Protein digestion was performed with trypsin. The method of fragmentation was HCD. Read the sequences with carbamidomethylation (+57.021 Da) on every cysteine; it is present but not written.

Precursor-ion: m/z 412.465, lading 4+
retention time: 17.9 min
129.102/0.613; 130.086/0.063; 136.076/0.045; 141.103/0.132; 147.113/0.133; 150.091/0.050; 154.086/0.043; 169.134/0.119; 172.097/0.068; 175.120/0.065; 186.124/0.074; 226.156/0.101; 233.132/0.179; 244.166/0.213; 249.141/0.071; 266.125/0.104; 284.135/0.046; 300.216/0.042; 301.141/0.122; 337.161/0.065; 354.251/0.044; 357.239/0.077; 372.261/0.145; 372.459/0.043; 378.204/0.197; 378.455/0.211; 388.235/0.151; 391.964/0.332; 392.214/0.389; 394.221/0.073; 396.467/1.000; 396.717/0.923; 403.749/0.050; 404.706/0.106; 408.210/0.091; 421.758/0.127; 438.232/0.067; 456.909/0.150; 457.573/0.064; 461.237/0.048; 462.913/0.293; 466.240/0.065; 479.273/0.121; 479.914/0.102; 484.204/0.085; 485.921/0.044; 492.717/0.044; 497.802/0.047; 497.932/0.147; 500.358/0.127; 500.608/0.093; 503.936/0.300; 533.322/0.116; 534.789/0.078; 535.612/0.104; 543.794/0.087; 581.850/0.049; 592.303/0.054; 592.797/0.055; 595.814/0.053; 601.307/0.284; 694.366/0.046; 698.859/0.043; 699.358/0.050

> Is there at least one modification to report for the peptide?
Yes: oxidation on M1.

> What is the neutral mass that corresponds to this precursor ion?
Using (m/z − 1.00728) × 4, the mass is 1645.831 Da.

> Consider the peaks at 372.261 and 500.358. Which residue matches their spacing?
Gap of 128.097 observed, consistent with residue mass 128.095 for lysine (K).

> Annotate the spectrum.
129.102 is y1-18, 130.086 is y1-17, 147.113 is y1, 226.156 is y2-18, 233.132 is a2, 244.166 is y2, 300.216 is y5^2, 354.251 is y3-18, 357.239 is y6^2, 372.261 is y3, 396.467 is p-64^4, 396.717 is p-64^4 M+1, 408.210 is p-17^4, 421.758 is y7^2, 462.913 is y12^3, 479.273 is y8^2, 500.358 is y4, 500.608 is y13^3, 534.789 is y9-18^2, 543.794 is y9^2, 592.303 is y10-18^2, 592.797 is y10-17^2, 601.307 is y10^2

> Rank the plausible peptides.
M[+15.9949]LGKDEDENVKKPK
Confidence: 0.99

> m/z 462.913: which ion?
The identity of the m/z 462.913 peak is y12^3: the last 12 residues (GKDEDENVKKPK), charge 3+.

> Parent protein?
Nucleolar protein 14 (NOP14, P78316), residues 297 to 310.

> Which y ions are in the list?
y1, y2, y3, y4, y5, y6, y7, y8, y9, y10, y12 and y13.

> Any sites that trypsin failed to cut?
2 in total, after K4 and K11.